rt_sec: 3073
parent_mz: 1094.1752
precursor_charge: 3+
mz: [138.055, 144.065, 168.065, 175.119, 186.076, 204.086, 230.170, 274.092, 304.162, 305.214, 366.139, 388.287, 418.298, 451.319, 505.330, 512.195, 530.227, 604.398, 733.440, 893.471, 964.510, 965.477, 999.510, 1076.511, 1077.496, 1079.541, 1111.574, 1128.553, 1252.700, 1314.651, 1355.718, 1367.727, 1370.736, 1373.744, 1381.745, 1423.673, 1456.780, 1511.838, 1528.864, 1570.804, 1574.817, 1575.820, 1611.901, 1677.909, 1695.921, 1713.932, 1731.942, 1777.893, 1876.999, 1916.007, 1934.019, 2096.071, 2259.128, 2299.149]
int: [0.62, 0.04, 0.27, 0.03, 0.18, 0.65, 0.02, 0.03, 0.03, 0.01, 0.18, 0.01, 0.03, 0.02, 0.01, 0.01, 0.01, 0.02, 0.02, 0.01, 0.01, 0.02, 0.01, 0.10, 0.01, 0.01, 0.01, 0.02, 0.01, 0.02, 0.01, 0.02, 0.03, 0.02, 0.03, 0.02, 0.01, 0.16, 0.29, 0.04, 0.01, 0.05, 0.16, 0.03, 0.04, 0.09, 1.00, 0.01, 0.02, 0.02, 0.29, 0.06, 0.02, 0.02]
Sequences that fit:
* [TMTpro]-LSVEC[Carbamidomethyl]ANK[TMTpro], glycosylated (about 1752 Da of glycan, composition uncertain), fairly confident, 90%
Measured neutral mass: 3279.504 Da
Peak identities: 138.055 (oxonium HexNAc fragment); 144.065 (oxonium HexNAc fragment); 168.065 (oxonium HexNAc-2H2O); 186.076 (oxonium HexNAc-H2O); 204.086 (oxonium HexNAc); 274.092 (oxonium NeuAc-H2O); 305.214 (tag ion); 366.139 (oxonium HexHexNAc); 418.298 (b_1); 451.319 (y_1); 505.330 (b_2); 604.398 (b_3); 733.440 (b_4); 893.471 (b_5); 964.510 (b_6); 1111.574 (y_7); 1528.864 (Y0); 1731.942 (Y1); 2259.128 (Y4)

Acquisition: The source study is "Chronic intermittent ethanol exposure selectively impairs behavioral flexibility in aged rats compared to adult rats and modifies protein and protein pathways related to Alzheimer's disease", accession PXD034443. Sample from Rattus norvegicus. Digestion of the proteins employed trypsin. The instrument was Q Exactive HF.